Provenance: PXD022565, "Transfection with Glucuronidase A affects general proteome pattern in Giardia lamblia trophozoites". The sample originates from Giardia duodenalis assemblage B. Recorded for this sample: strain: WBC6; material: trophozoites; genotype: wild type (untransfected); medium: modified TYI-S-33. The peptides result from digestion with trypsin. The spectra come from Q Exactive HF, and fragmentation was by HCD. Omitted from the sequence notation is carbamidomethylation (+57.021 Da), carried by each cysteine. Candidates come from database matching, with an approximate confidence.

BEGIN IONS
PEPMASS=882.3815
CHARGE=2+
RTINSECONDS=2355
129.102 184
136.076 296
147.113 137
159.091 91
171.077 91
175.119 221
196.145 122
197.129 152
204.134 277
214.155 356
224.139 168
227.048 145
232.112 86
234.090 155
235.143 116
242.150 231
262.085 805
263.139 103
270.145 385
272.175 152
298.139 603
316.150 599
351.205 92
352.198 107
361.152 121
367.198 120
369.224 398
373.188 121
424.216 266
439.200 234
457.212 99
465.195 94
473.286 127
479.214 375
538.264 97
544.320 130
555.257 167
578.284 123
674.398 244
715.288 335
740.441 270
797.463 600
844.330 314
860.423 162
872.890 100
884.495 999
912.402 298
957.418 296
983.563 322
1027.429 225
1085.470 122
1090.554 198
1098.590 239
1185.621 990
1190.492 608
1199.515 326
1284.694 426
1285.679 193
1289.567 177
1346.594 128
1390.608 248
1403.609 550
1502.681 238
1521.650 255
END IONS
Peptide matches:
* TCVGFNQLECMGYGK: 0.99
Modified residues: only the fixed ones; Chemical formula: C74H114N20O24S3; Theoretical neutral mass: 1762.7477 Da; Bonds covered: 13 of 14; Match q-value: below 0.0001
Assigned peaks: 147.113 [y1+], 204.134 [y2+], 367.198 [y3+], 424.216 [y4+], 555.257 [y5+], 715.288 [y6+], 844.330 [y7+], 957.418 [y8+], 479.214 [y8++], 1085.470 [y9+], 1199.515 [y10+], 1346.594 [y11+], 1403.609 [y12+], 1502.681 [y13+], 262.085 [b2+], 361.152 [b3+], 129.102 [y1-H2O+], 234.090 [a2+], 136.076 [imm(Y)]
Another precursor seems to contribute: QLMTVYDYCGYPPR, charge 2, m/z 881.90; its peaks: 175.119 [y1+], 242.150 [b2+], 369.224 [y3+], 373.188 [b3+], 912.402 [y7+], 1027.429 [y8+], 1190.492 [y9+], 1289.567 [y10+], 1390.608 [y11+], 1521.650 [y12+]